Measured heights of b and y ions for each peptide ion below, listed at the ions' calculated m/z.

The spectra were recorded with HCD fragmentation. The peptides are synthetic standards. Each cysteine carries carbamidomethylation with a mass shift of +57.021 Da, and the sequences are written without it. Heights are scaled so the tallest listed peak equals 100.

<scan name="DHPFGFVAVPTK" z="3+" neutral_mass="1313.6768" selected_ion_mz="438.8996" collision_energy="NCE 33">
<masses>147.113 173.110 222.644 248.160 253.093 345.213 350.146 351.156 444.282 497.214 515.319 554.236 614.387 701.304 800.373 871.410</masses>
<heights>17 2 1 20 37 100 3 1 11 4 22 26 6 31 8 4</heights>
<ann>"y1" "y3^2" "y4^2" "y2" "b2" "y3" "b3" "b6^2" "y4" "b4" "y5" "b5" "y6" "b6" "b7" "b8"</ann>
</scan>

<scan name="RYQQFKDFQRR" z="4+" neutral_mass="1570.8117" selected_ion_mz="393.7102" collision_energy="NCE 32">
<masses>175.119 224.619 230.143 303.677 320.172 332.851 361.191 425.238 448.230 466.574 472.577 483.743 498.772 562.802 576.289 606.347 626.831 708.363 721.374 723.357 849.469</masses>
<heights>41 4 1 100 62 3 66 73 60 2 4 6 61 13 27 6 3 4 3 8 2</heights>
<ann>"y1" "b3^2" "y3^2" "y4^2" "b2" "y7^3" "y5^2" "y6^2" "b3" "b10^3" "y10^3" "b7^2" "y7^2" "y8^2" "b4" "y4" "y9^2" "y10^2" "y5" "b5" "y6"</ann>
</scan>

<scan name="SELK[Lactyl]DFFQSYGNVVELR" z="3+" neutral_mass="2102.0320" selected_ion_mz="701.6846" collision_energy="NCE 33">
<masses>175.119 217.082 288.203 330.166 417.246 516.314 530.282 615.382 645.309 729.425 786.447 792.377 939.446 949.510 1036.542 1154.536 1164.601</masses>
<heights>76 26 39 13 21 61 7 24 20 31 100 25 11 34 70 5 8</heights>
<ann>"y1" "b2" "y2" "b3" "y3" "y4" "b4" "y5" "b5" "y6" "y7" "b6" "b7" "y8" "y9" "b9" "y10"</ann>
</scan>

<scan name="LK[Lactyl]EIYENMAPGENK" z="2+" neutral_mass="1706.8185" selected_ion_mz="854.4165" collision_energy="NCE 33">
<masses>147.113 261.156 314.207 390.198 443.250 447.220 544.273 556.334 615.310 719.397 746.350 860.393 989.436 1093.523 1152.499 1265.583 1394.626 1594.742</masses>
<heights>4 11 40 2 45 5 100 4 18 1 5 10 11 1 21 11 16 1</heights>
<ann>"y1" "y2" "b2" "y3" "b3" "y4" "y5" "b4" "y6" "b5" "y7" "y8" "y9" "b8" "y10" "y11" "y12" "y13"</ann>
</scan>

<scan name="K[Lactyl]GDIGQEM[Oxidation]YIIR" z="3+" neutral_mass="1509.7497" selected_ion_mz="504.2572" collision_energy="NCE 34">
<masses>175.119 258.145 288.203 373.172 401.287 486.256</masses>
<heights>100 11 61 8 34 8</heights>
<ann>"y1" "b2" "y2" "b3" "y3" "b4"</ann>
</scan>

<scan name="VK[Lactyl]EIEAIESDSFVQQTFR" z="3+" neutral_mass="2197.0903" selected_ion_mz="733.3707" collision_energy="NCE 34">
<masses>175.119 276.150 300.192 322.187 423.235 429.234 551.294 671.361 679.352 742.398 778.421 855.482 925.489 1012.521 1127.548 1214.580</masses>
<heights>100 24 13 15 9 12 24 10 50 38 38 14 22 18 11 15</heights>
<ann>"y1" "y4^2" "b2" "y2" "y3" "b3" "y4" "b5" "y5" "b6" "y6" "b7" "y7" "y8" "y9" "y10"</ann>
</scan>

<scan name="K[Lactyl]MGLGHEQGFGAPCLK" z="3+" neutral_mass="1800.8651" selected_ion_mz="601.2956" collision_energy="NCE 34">
<masses>147.113 260.197 332.164 348.679 389.185 396.707 413.200 477.229 505.740 579.274 643.303 645.339 650.809 696.350 735.862 825.392 849.429 953.451 1010.472 1214.562 1285.599 1300.610</masses>
<heights>96 78 54 24 60 46 7 14 10 8 7 38 100 34 27 22 39 10 23 10 20 8</heights>
<ann>"y1" "y2" "b2" "b6^2" "b3" "y7^2" "b7^2" "b8^2" "b9^2" "b10^2" "b12^2" "y6" "y12^2" "b6" "y14^2" "b7" "y8" "b8" "b9" "b11" "b12" "y12"</ann>
</scan>

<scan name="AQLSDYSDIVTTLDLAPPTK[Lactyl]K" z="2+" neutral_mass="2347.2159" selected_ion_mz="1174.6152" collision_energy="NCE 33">
<masses>147.113 200.103 313.187 347.229 400.219 448.277 515.246 545.329 642.382 678.309 713.419 765.341 826.503 880.368 941.530 993.452 1054.614 1092.521 1155.662 1256.710 1355.778 1468.862 1583.889 1670.921 1833.984 1949.011</masses>
<heights>1 17 6 4 1 2 3 8 100 2 10 1 3 3 4 2 3 1 3 8 6 1 1 2 1 1</heights>
<ann>"y1" "b2" "b3" "y2" "b4" "y3" "b5" "y4" "y5" "b6" "y6" "b7" "y7" "b8" "y8" "b9" "y9" "b10" "y10" "y11" "y12" "y13" "y14" "y15" "y16" "y17"</ann>
</scan>

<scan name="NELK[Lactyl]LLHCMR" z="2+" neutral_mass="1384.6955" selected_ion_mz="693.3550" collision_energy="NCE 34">
<masses>175.119 244.093 357.177 358.670 557.293 670.377 783.461 920.520</masses>
<heights>100 38 42 9 38 14 9 8</heights>
<ann>"y1" "b2" "b3" "y5^2" "b4" "b5" "b6" "b7"</ann>
</scan>

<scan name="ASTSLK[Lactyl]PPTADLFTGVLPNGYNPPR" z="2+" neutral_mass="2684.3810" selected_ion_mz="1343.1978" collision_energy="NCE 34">
<masses>159.076 175.119 272.172 347.156 369.224 460.240 483.267 660.356 703.352 817.395 914.448 916.471 1013.523 1027.532 1113.581 1126.600 1183.622 1284.670 1431.738 1544.822 1659.849 1730.886 1831.934 1928.986</masses>
<heights>3 10 3 6 32 8 13 8 10 3 95 11 100 43 11 8 30 31 24 31 17 8 5 8</heights>
<ann>"b2" "y1" "y2" "b4" "y3" "b5" "y4" "b6" "y6" "y7" "y8" "y17^2" "y19^2" "y9" "y20^2" "y10" "y11" "y12" "y13" "y14" "y15" "y16" "y17" "y18"</ann>
</scan>